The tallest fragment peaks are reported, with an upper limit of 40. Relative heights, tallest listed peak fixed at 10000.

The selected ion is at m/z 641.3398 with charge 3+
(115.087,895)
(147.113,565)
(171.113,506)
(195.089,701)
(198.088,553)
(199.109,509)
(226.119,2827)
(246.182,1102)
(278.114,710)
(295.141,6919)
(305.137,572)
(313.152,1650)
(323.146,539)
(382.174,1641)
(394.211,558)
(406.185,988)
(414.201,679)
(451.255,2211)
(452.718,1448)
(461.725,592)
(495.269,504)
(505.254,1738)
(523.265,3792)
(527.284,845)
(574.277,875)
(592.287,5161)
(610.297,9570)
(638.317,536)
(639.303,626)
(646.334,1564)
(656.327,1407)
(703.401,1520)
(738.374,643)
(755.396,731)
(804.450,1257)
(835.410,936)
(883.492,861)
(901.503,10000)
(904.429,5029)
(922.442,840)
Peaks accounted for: 147.113 [y(1)] | 246.182 [y(2)] | 703.401 [y(6)] | 804.450 [y(7)] | 901.503 [y(8)] | 451.255 [y(8)^2] | 195.089 [b(2)] | 323.146 [b(3)] | 523.265 [b(5)] | 610.297 [b(6)] | 835.410 [b(8)] | 922.442 [b(9)] | 461.725 [b(9)^2] | 394.211 [y(7)-17^2] | 883.492 [y(8)-18] | 305.137 [b(3)-18] | 406.185 [b(4)-18] | 505.254 [b(5)-18] | 592.287 [b(6)-18] | 904.429 [b(9)-18] | 452.718 [b(9)-18^2] | 495.269 [a(5)] | 171.113 [PT-28 internal] | 199.109 [PT internal] | 226.119 [PQ internal] | 295.141 [SPQ-18 internal] | 313.152 [SPQ internal] | 414.201 [PTTN internal] | 527.284 [PTTNL internal] | 656.327 [PTTNLE internal]
Putative peptide: HGQTVSPQSVPTTNLEVK (0.99)
PTMs: none
Molecular formula: C82H136N24O29
Calculated monoisotopic mass: 1920.9905 Da
Explained intensity: 88%
From protein: Electroneutral sodium bicarbonate exchanger 1 (SLC4A8, Q2Y0W8)
Residues: 254-271
Protein's organism: Homo sapiens
Observed mass: 1920.998 Da

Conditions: Species: Homo sapiens. Cleavage enzyme: trypsin. Note that fragmentation was by HCD.